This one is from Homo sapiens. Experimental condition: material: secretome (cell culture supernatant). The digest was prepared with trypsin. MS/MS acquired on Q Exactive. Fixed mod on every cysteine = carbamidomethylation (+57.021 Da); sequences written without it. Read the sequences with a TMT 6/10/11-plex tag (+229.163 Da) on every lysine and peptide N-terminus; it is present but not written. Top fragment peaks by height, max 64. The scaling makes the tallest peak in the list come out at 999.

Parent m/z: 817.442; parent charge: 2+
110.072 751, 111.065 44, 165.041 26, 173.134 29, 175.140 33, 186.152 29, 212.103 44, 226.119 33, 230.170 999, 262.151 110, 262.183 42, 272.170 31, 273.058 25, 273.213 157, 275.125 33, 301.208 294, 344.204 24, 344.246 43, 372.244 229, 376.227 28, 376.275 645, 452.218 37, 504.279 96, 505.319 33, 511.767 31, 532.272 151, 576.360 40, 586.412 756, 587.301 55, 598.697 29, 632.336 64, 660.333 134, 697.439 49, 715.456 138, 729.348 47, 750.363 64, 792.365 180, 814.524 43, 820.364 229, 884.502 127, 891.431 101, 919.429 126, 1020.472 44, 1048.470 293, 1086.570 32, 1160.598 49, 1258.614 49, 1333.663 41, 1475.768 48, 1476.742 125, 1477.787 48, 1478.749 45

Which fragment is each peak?
y1 +K	376.28
y3 +PI	586.41
y4 +E	715.46
y5 +V	814.52
b1 +A	301.21
b2 +A	372.24
b3 +C	532.27
b4 +Q	660.33
b5 +C	820.36
b6 +V	919.43
b7 +E	1048.47
b9 +PI	1258.61
y4-18	697.44
a1	273.21
a2	344.25
a3	504.28
a4	632.34
a5	792.37
tag ion	230.17

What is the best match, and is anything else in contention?
AACQCVEPIK (0.99)

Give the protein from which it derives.
Ribonucleases P/MRP protein subunit POP1 (POP1, Q99575), residues 345 to 354.